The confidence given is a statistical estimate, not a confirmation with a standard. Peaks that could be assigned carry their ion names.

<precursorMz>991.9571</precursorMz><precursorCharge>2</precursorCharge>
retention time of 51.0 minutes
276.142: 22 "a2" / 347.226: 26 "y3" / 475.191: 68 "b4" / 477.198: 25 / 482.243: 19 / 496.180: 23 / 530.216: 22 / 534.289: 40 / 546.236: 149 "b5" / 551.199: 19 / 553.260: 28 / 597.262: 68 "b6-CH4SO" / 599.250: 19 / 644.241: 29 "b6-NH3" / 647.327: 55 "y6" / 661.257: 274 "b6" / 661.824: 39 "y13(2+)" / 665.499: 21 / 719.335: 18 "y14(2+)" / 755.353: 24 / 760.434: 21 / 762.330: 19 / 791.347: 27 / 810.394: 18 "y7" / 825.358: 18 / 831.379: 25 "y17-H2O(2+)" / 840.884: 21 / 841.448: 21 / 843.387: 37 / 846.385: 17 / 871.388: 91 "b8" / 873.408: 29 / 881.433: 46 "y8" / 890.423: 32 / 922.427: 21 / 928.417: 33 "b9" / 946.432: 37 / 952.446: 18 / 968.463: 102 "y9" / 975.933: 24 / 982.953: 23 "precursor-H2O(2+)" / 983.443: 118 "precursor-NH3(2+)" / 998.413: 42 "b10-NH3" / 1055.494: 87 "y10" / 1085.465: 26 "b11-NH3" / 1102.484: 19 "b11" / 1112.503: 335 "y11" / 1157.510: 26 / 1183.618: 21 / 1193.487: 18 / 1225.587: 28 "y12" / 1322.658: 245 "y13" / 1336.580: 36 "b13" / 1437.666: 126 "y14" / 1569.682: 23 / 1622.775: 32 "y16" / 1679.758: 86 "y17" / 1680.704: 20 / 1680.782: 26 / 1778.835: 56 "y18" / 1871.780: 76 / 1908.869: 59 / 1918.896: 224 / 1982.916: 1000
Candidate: (+57.02)-M(+15.99)VGNADPIGSSAYNDALSK
Match confidence: fairly high, 90%
Modifications: carbamidomethylation on the N-terminus and oxidation on M1
Precursor error: -2.8 ppm
Matched intensity: 53%
Precursor neutral mass: 1981.900 Da

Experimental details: Proteins were cut into peptides with trypsin. The instrument in this experiment was timsTOF Pro.